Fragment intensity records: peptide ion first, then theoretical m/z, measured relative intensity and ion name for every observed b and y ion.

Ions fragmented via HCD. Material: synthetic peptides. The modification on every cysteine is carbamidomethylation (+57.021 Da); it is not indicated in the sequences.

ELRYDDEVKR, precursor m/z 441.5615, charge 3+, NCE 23
175.119/120 [y1], 201.645/480 [y3 2+], 266.166/300 [y4 2+], 303.214/290 [y2], 323.680/1000 [y5 2+],
402.282/340 [y3], 462.725/70 [y7 2+], 531.325/130 [y4], 540.775/270 [y8 2+], 597.317/100 [y9 2+],
646.352/80 [y5], 677.325/460 [b5], 792.352/500 [b6], 921.395/420 [b7]

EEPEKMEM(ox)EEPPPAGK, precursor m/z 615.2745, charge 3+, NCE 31
147.113/50 [y1], 204.134/60 [y2], 235.142/10 [y5 2+], 259.092/180 [b2], 275.171/10 [y3],
283.668/290 [y6 2+], 372.224/130 [y4], 437.187/40 [b7 2+], 469.277/290 [y5], 486.229/40 [y9 2+],
510.704/180 [b8 2+], 566.330/1000 [y6], 680.318/80 [y12 2+], 695.372/60 [y7], 744.839/50 [y13 2+],
793.365/640 [y14 2+], 824.415/70 [y8], 873.366/10 [b7], 1020.401/160 [b8], 1231.533/10 [y11]

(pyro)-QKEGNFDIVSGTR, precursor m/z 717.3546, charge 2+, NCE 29
175.119/120 [y1], 240.134/510 [b2], 276.167/50 [y2], 333.188/260 [y3], 369.177/300 [b3],
420.220/1000 [y4], 426.198/190 [b4], 519.289/900 [y5], 540.241/210 [b5], 630.299/10 [b12 2+],
632.373/630 [y6], 661.839/30 [y12 2+], 687.310/120 [b6], 747.400/950 [y7], 802.337/210 [b7],
894.468/640 [y8], 915.421/90 [b8], 1008.511/170 [y9], 1014.489/80 [b9], 1065.532/440 [y10],
1101.521/20 [b10], 1194.575/260 [y11]